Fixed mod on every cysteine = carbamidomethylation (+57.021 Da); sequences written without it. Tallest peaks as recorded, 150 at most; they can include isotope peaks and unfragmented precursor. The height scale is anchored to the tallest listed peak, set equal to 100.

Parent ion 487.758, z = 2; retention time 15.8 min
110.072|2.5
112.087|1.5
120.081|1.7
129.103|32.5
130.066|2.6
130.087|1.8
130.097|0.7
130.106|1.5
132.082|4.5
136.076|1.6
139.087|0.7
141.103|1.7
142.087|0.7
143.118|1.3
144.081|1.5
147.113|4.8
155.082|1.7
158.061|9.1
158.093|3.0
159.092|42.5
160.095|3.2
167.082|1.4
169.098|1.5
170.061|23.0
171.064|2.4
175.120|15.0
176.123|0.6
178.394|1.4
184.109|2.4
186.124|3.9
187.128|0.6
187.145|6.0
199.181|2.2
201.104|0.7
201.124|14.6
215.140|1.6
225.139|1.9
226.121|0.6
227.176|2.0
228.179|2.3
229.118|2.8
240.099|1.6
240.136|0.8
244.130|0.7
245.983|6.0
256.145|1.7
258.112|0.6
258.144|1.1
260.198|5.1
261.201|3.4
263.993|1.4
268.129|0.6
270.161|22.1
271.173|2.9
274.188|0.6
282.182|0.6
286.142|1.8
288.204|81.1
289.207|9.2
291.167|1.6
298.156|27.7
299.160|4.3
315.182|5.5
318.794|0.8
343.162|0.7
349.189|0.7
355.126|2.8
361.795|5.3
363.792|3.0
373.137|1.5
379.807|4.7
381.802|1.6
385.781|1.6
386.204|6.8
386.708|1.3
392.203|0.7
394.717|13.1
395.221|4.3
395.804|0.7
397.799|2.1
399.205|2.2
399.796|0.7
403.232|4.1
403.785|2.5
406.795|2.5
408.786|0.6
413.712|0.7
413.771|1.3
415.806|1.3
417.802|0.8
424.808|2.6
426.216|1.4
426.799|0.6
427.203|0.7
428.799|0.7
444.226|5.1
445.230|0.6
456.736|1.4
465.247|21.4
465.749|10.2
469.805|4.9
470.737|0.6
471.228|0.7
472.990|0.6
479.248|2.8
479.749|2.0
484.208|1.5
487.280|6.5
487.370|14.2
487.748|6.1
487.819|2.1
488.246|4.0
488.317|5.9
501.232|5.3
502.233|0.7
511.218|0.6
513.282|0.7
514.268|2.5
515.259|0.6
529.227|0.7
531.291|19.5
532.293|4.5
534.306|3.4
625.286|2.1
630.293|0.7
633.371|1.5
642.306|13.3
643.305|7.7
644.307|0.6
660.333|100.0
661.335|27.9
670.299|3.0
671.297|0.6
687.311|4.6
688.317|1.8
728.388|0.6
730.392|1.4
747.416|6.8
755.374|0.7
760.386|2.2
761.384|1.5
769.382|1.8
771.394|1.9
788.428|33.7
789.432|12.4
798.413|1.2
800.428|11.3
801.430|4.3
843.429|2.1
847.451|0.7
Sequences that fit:
- WKEQDLR, near certain
Elemental formula: C43H67N13O13
Calculated monoisotopic mass: 973.4981 Da
Share of listed intensity explained: 57%
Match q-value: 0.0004
Precursor neutral mass: 973.501 Da
Explained peaks: y5 = 660.33 | y2 = 288.20 | imm. W = 159.09 | y6 = 788.43 | y5 isotope = 661.34 | b2-NH3 = 298.16 | y4 = 531.29 | y1 = 175.12 | internal DL-CO = 201.12 | y6++ = 394.72 | y6 isotope = 789.43 | y2 isotope = 289.21 | y3-NH3 = 386.20 | b2 = 315.18 | internal KEQD = 501.23 | b3 = 444.23 | b5 = 687.31 | y4 isotope = 532.29 | b2-NH3 isotope = 299.16 | y6++ isotope = 395.22 | y3 = 403.23 | imm. W isotope = 160.10 | y1-NH3 = 158.09 | internal DL = 229.12 | internal EQD-H2O = 355.13 | p-NH3++ = 479.25 | y4-NH3 = 514.27 | p-NH3++ isotope = 479.75 | y6-NH3 = 771.39 | b5 isotope = 688.32 | imm. R-NH3 = 112.09 | internal EQD = 373.14 | b3-H2O = 426.22 | internal KE = 258.14 | internal KE-H2O = 240.14 | internal KEQD isotope = 502.23 | b3-NH3 = 427.20 | y4-H2O = 513.28 | y1 isotope = 176.12 | b3 isotope = 445.23

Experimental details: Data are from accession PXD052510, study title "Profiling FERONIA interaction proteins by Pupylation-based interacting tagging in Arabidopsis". Sample organism: Arabidopsis thaliana. Proteins were digested with trypsin. Fragmentation: HCD; instrument: Orbitrap Fusion Lumos.